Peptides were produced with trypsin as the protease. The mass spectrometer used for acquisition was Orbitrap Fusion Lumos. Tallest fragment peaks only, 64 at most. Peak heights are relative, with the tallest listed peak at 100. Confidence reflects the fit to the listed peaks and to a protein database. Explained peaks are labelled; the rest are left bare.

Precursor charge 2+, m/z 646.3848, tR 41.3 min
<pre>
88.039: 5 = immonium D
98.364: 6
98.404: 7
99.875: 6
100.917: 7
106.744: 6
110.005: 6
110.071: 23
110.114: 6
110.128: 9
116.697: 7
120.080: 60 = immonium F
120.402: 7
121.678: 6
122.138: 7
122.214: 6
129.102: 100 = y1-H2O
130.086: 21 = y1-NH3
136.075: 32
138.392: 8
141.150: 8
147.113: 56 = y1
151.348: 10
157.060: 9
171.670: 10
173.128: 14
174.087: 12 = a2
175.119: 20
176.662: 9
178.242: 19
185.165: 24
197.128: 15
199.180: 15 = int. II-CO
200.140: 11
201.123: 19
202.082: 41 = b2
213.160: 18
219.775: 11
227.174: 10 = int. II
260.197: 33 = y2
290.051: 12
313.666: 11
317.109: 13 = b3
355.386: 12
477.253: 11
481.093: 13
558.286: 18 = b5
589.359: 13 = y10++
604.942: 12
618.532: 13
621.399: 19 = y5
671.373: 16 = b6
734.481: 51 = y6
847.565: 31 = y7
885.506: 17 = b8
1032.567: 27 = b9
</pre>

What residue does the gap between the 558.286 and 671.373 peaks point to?
Peak-to-peak difference 113.087; matches leucine or isoleucine (L/I), residue mass 113.084.

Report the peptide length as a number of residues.
Peptide length = 11 residues.

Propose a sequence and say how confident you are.
NSDKIITLFIK
Conf.: 99%

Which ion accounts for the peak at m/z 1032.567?
The peak at m/z 1032.567 comes from b9, that is, the first 9 residues (NSDKIITLF), charge 1+.